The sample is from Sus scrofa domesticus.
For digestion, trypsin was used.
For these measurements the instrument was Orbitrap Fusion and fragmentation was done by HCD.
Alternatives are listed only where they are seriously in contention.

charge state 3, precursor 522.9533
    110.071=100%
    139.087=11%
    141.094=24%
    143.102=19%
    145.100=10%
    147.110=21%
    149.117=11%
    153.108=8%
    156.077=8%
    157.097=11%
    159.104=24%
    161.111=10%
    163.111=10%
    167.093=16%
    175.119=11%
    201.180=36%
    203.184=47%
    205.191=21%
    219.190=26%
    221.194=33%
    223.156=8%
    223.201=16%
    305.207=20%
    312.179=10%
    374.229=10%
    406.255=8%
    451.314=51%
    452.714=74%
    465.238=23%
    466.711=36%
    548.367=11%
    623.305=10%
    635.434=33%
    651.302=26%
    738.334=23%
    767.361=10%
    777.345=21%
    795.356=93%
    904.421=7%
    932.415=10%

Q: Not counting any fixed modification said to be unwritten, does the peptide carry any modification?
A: Yes. To be listed: an iTRAQ 8-plex tag on the N-terminus, carbamidomethylation on C1 and an iTRAQ 8-plex tag on K9.

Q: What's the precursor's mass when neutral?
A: From (m/z − 1.00728) × 3 we get 1565.838 Da.

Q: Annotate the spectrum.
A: 110.071 (immonium H), 451.314 (y1), 465.238 (b1), 466.711 (b6^2), 623.305 (a3), 635.434 (y3), 651.302 (b3), 738.334 (b4), 767.361 (a5), 777.345 (b5-H2O), 795.356 (b5), 904.421 (a6), 932.415 (b6)

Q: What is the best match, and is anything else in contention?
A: [iTRAQ8plex]-C[Carbamidomethyl]GESGHLAK[iTRAQ8plex] 0.99

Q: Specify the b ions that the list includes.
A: b1, b3, b4, b5 and b6.